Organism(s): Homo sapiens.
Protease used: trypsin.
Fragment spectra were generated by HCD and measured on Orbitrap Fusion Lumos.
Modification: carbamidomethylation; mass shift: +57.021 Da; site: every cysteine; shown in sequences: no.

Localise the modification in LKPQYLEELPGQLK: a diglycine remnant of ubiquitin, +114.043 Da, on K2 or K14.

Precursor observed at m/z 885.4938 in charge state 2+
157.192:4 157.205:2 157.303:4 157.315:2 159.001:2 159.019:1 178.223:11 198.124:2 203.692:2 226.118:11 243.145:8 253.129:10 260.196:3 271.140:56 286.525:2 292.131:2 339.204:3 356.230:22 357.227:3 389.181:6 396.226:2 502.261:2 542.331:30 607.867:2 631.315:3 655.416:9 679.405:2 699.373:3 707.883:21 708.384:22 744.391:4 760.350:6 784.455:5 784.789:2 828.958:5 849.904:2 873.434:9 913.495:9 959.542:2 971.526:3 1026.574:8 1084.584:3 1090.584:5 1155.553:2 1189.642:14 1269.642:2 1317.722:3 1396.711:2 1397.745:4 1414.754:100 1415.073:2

K2, not K14, is consistent with b2 at 356.230, y5 at 542.331 and y12 at 1414.754. It sits on K2: LK[+114.0429]PQYLEELPGQLK.

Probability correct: 99%
Annotated peaks: 260.20 = y2 | 542.33 = y5 | 655.42 = y6 | 784.46 = y7 | 913.50 = y8 | 1026.57 = y9 | 1189.64 = y10 | 1317.72 = y11 | 1414.75 = y12 | 707.88 = y12++ | 828.96 = y13++ | 356.23 = b2 | 744.39 = b5 | 1397.75 = y12-NH3 | 699.37 = y12-NH3++ | 339.20 = b2-NH3 | 198.12 = internal-PQ-CO | 226.12 = internal-PQ | 292.13 = internal-QY | 389.18 = internal-PQY | 396.23 = internal-LPGQ | 502.26 = internal-PQYL | 631.32 = internal-K[+114.0429]PQY | 760.35 = internal-PQYLEE | 708.38 = y12++ M+1